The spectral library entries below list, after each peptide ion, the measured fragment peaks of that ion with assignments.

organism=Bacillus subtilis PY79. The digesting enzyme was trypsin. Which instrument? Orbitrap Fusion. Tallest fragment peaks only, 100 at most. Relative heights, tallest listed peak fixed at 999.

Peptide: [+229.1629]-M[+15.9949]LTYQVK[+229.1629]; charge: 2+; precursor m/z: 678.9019
176.160:26
188.160:22
230.171:199 "cleaved tag"
259.265:693
285.213:44
313.208:80
372.282:32
376.277:127 "y_1"
377.207:32 "b_1"
398.298:24
426.292:64 "b_2-CH4SO"
475.345:76 "y_2"
483.314:12
499.346:16
519.403:11
527.340:88 "b_3-CH4SO"
586.378:24 "y_3-NH3"
591.338:13 "b_3"
603.405:59 "y_3"
608.342:10
624.891:18
625.880:20
637.898:14
659.462:14
662.409:25
671.392:24
690.404:60 "b_4-CH4SO"
707.431:21
766.468:148 "y_4"
790.468:31
818.463:158 "b_5-CH4SO"
821.473:17
850.491:10 "y_5-NH3"
867.516:103 "y_5"
875.483:21
882.460:15 "b_5"
889.535:12
917.531:70 "b_6-CH4SO"
935.542:32
978.549:12
980.599:86 "y_6"
1063.636:59
1064.612:23
1065.593:19
1091.643:13
1116.660:13
1117.653:52
1134.668:471
1198.668:17
1222.722:178
1292.800:999
Certainty: 99%